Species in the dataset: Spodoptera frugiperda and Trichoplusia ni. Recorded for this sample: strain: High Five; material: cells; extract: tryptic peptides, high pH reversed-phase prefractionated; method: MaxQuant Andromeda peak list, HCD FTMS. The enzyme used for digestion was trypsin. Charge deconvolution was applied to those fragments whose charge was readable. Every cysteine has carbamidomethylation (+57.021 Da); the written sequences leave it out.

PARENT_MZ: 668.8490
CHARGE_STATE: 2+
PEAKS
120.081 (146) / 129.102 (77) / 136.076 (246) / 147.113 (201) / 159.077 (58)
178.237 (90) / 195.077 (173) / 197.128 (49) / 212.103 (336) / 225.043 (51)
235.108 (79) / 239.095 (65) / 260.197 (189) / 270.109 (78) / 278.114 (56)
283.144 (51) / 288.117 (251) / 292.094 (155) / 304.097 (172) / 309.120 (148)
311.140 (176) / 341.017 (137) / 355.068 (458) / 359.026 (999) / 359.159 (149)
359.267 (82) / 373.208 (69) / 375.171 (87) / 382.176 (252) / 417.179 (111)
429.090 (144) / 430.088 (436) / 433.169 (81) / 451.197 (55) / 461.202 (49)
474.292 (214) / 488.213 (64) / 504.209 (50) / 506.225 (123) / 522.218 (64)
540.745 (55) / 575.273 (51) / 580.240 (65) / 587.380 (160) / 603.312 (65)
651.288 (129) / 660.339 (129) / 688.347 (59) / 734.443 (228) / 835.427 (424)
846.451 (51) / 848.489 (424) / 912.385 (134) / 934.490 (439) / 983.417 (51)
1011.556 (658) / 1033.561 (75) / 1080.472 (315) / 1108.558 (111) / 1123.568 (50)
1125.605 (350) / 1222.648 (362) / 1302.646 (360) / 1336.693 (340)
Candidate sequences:
1. NPNYNFIDVIK | 99%
Modifications: none | Elemental formula: C62H93N15O18 | Calculated monoisotopic mass: 1335.6823 Da | Precursor error: +0.9 ppm | Intensity explained: 39% | Protein match: 4F2 cell-surface antigen heavy chain-like isoform X1 (LOC113506918, A0A7E5WXJ6) | Protein positions: 501-511 | Taxon: Trichoplusia ni
Peak labels: 120.081 Imm-F, 129.102 y(1)-H2O, 136.076 Imm-Y, 147.113 y(1), 195.077 b(2)-NH3, 212.103 b(2), 260.197 y(2), 309.120 b(3)-NH3, 359.267 y(3), 474.292 y(4), 587.380 y(5), 603.312 y(10)-NH3++, 660.339 precursor-NH3++, 734.443 y(6), 848.489 y(7), 1011.556 y(8), 1125.605 y(9), 1222.648 y(10), 1336.693 precursor